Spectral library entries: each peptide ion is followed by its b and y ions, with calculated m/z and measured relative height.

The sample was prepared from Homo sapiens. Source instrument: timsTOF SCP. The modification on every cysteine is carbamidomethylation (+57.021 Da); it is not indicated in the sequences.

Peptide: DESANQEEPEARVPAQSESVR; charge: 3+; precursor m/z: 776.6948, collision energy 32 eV
BEGIN PEAKS
ion at 332.11, 339 b3
ion at 403.15, 651 b4
ion at 437.22, 504 y8^2
ion at 517.19, 641 b5
ion at 564.81, 229 y10^2
ion at 577.29, 504 y5
ion at 600.33, 504 y11^2
ion at 645.25, 582 b6
ion at 664.85, 367 y12^2
ion at 678.79, 596 b12^2
ion at 713.38, 586 y13^2
ion at 728.32, 422 b13^2
ion at 774.29, 252 b7
ion at 776.39, 408 y7
ion at 776.85, 96 b14^2
ion at 777.90, 188 y14^2
ion at 842.42, 999 y15^2
ion at 873.44, 266 y8
ion at 903.33, 280 b8
ion at 906.45, 385 y16^2
ion at 963.47, 513 y17^2
ion at 998.99, 440 y18^2
ion at 1042.50, 344 y19^2
END PEAKS

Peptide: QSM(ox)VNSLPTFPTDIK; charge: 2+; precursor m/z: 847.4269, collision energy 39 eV
BEGIN PEAKS
ion at 462.20, 897 b4
ion at 573.32, 829 y5
ion at 576.24, 556 b5
ion at 776.36, 284 b7
ion at 918.49, 999 y8
ion at 1118.61, 590 y10
ion at 1232.65, 636 y11
ion at 1547.74, 102 b14
END PEAKS

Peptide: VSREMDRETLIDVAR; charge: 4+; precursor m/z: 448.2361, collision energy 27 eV
BEGIN PEAKS
ion at 246.16, 177 y2
ion at 343.21, 252 b3
ion at 345.22, 435 y3
ion at 437.71, 267 b7^2
ion at 460.25, 999 y4
ion at 472.25, 147 b4
ion at 502.23, 287 b8^2
ion at 536.81, 220 y9^2
ion at 552.76, 345 b9^2
ion at 573.34, 137 y5
ion at 603.29, 295 b5
ion at 609.30, 744 b10^2
ion at 659.84, 277 y11^2
ion at 665.84, 340 b11^2
ion at 718.32, 190 b6
ion at 723.36, 420 b12^2
ion at 724.36, 310 y12^2
END PEAKS

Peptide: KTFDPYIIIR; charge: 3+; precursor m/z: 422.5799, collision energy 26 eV
BEGIN PEAKS
ion at 401.29, 999 y3
ion at 492.25, 898 b4
ion at 514.37, 655 y4
ion at 589.30, 806 b5
ion at 677.43, 487 y5
ion at 865.45, 613 b7
END PEAKS

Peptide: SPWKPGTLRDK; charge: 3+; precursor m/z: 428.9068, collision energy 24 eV
BEGIN PEAKS
ion at 393.73, 999 y7^2
ion at 418.24, 620 y3
ion at 457.77, 732 y8^2
ion at 499.27, 366 b4
ion at 531.32, 534 y4
ion at 550.81, 819 y9^2
ion at 569.80, 552 b10^2
ion at 599.34, 273 y10^2
ion at 689.39, 372 y6
ion at 786.45, 757 y7
END PEAKS

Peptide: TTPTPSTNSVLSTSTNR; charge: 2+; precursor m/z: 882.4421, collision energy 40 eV
BEGIN PEAKS
ion at 300.16, 561 b3
ion at 401.20, 999 b4
ion at 477.24, 410 y4
ion at 665.32, 404 y6
ion at 778.41, 712 y7
ion at 877.47, 342 y8
END PEAKS

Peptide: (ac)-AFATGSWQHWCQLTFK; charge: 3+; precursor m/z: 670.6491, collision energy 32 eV
BEGIN PEAKS
ion at 514.73, 474 b9^2
ion at 560.27, 474 y8^2
ion at 717.34, 505 y10^2
ion at 789.37, 525 y12^2
ion at 796.40, 844 y6
ion at 891.40, 639 b8
ion at 932.42, 741 b15^2
ion at 982.48, 999 y7
ion at 1028.46, 505 b9
END PEAKS

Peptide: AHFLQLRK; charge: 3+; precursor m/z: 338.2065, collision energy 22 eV
BEGIN PEAKS
ion at 303.21, 559 y2
ion at 356.17, 650 b3
ion at 402.76, 999 y6^2
ion at 416.30, 398 y3
ion at 471.29, 705 y7^2
ion at 544.36, 992 y4
ion at 657.44, 447 y5
ion at 804.51, 608 y6
END PEAKS

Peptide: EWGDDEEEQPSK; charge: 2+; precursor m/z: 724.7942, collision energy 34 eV
BEGIN PEAKS
ion at 234.14, 529 y2
ion at 316.13, 737 b2
ion at 331.20, 999 y3
ion at 373.15, 556 b3
ion at 459.26, 443 y4
ion at 488.18, 331 b4
ion at 588.30, 700 y5
ion at 603.20, 614 b5
ion at 717.34, 507 y6
ion at 732.25, 545 b6
ion at 846.38, 267 y7
ion at 961.41, 256 y8
ion at 1076.44, 139 y9
ion at 1133.46, 443 y10
END PEAKS

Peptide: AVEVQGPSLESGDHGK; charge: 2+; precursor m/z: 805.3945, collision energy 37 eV
BEGIN PEAKS
ion at 300.16, 999 b3
ion at 341.19, 314 y3
ion at 399.22, 482 b4
ion at 456.22, 259 y4
ion at 513.24, 326 y5
ion at 527.28, 264 b5
ion at 584.30, 191 b6
ion at 600.27, 170 y6
ion at 681.36, 167 b7
ion at 729.32, 276 y7
ion at 842.40, 135 y8
ion at 881.47, 261 b9
ion at 929.43, 138 y9
ion at 1010.52, 226 b10
ion at 1026.49, 200 y10
ion at 1083.51, 220 y11
ion at 1211.57, 259 y12
ion at 1269.60, 65 b13
ion at 1310.63, 68 y13
END PEAKS

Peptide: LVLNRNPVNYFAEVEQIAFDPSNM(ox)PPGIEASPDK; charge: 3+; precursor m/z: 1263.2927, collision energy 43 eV
BEGIN PEAKS
ion at 646.30, 836 y6
ion at 728.34, 999 y14^2
ion at 759.39, 764 y7
ion at 894.91, 560 y17^2
ion at 1010.52, 581 y10
ion at 1109.59, 775 b19^2
ion at 1455.68, 265 y14
END PEAKS

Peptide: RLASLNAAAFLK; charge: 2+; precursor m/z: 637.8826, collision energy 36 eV
BEGIN PEAKS
ion at 260.20, 406 y2
ion at 407.27, 999 y3
ion at 428.26, 412 b4
ion at 478.30, 333 y4
ion at 541.35, 412 b5
ion at 549.34, 194 y5
ion at 620.38, 442 y6
ion at 655.39, 448 b6
ion at 726.43, 212 b7
ion at 734.42, 515 y7
ion at 797.46, 272 b8
ion at 868.50, 539 b9
ion at 1015.57, 484 b10
ion at 1128.65, 557 b11
END PEAKS